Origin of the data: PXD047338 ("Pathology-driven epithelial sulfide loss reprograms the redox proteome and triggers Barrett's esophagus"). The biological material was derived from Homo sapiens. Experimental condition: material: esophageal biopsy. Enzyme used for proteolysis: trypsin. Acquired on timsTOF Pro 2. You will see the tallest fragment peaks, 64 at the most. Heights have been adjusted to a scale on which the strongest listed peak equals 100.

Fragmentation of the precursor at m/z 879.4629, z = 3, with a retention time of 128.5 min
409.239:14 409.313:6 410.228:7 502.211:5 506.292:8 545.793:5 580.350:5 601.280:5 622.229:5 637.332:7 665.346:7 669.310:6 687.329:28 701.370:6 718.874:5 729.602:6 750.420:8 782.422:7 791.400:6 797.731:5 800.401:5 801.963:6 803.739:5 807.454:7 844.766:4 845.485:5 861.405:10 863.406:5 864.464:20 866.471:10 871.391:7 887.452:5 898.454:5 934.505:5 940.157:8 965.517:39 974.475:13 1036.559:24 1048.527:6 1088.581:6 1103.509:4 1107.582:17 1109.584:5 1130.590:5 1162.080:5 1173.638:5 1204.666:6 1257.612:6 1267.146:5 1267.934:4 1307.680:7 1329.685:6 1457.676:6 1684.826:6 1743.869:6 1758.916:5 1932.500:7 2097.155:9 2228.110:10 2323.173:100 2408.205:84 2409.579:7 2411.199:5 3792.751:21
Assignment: LISPESTVM[Oxidation]LLEAQAATGGIIDPHR selected as M+1
How sure: 0.80
Competing matches: LISPESTVM[Oxidation]LLEAQ[Deamidated]AATGGIIDPHR (0.10)
The extra dalton could be deamidation or an isotope peak.
Protein match: Desmoplakin (DSP, P15924) | Location: 2039-2063 | Precursor neutral mass: 2635.367 Da (M+1 peak)
Peak assignments, assuming the first:
965.517  y(9)
1036.559  y(10)
864.464  y(8)
1107.582  y(11)
974.475  b(9)
750.420  y(6)
807.454  y(7)
637.332  y(5)
1048.527  y(20)++
1329.685  b(12)
545.793  y(11)-NH3++
803.739  y(23)+++